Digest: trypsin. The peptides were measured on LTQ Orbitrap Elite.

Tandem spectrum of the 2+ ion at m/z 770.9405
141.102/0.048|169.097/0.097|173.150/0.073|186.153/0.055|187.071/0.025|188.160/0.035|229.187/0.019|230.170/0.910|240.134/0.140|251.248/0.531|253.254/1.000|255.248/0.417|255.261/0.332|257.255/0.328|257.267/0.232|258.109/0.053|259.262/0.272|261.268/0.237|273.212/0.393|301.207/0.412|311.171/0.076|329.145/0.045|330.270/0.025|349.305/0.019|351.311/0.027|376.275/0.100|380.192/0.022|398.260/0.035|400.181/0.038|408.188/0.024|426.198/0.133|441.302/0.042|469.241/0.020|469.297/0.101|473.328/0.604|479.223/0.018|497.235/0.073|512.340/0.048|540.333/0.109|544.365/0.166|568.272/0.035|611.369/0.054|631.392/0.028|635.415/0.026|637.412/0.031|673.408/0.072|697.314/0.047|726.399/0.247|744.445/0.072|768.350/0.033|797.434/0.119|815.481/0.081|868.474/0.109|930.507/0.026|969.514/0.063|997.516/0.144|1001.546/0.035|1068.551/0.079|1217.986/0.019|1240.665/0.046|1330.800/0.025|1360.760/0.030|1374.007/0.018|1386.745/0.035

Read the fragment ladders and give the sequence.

Precursor neutral mass is 1539.866 Da (m/z 770.9405, charge state 2+).

y series, C-terminal end first, starting from the mass of water plus a proton (19.018):
y1 376.275: +357.257 = K(+229.16)
y2 473.328: +97.053 = P
y3 544.365: +71.037 = A
y4 673.408: +129.043 = E
y5 744.445: +71.037 = A
y6 815.481: +71.036 = A
y7 930.507: +115.026 = D
y8 1001.546: +71.039 = A
y? 1240.665: +239.119 = an open gap
Taking the last y ion from MH+ leaves 300.21 = A with the terminal +229.16

b series from the N-terminal end, starting value H+ (1.007):
b1 301.207: +300.200 = A with the terminal +229.16
b2 398.260: +97.053 = P
b3 469.297: +71.037 = A
b4 540.333: +71.036 = A
b5 611.369: +71.036 = A
b6 726.399: +115.030 = D
b7 797.434: +71.035 = A
b8 868.474: +71.040 = A
b9 997.516: +129.042 = E
b10 1068.551: +71.035 = A
Subtracting water and the last b ion from MH+: 454.31 = a gap, perhaps K(+229.16) + P

We match the spectrum to [TMT6plex]-APAAADAAEAPK[TMT6plex], calculated mass 1539.866 Da.

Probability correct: 99%
Fragment ions: whole tag at 230.170, int PAA at 240.134, int AAD at 258.109, a1 at 273.212, b1 at 301.207, int PAAA at 311.171, int AAAD at 329.145, y1 at 376.275, b2 at 398.260, int PAAAD at 426.198, a3 at 441.302, b3 at 469.297, y2 at 473.328, int PAAADA at 497.235, a4 at 512.340, b4 at 540.333, y3 at 544.365, b5 at 611.369, y4 at 673.408, b6 at 726.399, y5 at 744.445, b7 at 797.434, y6 at 815.481, b8 at 868.474, y7 at 930.507, a9 at 969.514, b9 at 997.516, y8 at 1001.546, b10 at 1068.551, y11 at 1240.665